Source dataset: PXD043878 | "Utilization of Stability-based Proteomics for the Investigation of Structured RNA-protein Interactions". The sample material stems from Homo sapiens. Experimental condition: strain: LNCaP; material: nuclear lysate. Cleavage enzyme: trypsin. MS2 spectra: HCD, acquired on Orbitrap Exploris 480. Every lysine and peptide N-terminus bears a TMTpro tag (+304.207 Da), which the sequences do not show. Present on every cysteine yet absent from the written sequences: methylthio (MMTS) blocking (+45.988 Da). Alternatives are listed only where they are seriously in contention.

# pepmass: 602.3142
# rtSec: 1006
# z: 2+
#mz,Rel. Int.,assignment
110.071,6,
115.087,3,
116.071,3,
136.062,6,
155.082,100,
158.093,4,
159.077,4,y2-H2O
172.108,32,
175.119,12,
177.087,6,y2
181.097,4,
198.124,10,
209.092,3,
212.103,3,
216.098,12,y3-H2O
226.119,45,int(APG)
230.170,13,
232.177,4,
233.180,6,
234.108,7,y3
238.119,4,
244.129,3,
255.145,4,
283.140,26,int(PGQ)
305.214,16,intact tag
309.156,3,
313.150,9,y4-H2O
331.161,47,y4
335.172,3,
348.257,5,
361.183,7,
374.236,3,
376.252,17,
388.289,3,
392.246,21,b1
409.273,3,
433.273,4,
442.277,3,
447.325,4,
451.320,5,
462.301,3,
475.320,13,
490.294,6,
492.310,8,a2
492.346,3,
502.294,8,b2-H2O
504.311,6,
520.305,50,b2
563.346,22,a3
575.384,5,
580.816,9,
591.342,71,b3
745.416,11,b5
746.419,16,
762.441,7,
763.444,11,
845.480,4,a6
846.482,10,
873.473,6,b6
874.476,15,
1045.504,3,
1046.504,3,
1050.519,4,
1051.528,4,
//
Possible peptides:
  SQAPGQPGAS	99%
Mods: only the fixed ones; Theoretical neutral mass: 1202.6216 Da; Error: -6.4 ppm; Explained intensity: 49%; Cleavage: one end was not made by the enzyme; Residues whose order the peaks leave open: P4-G5, A9-S10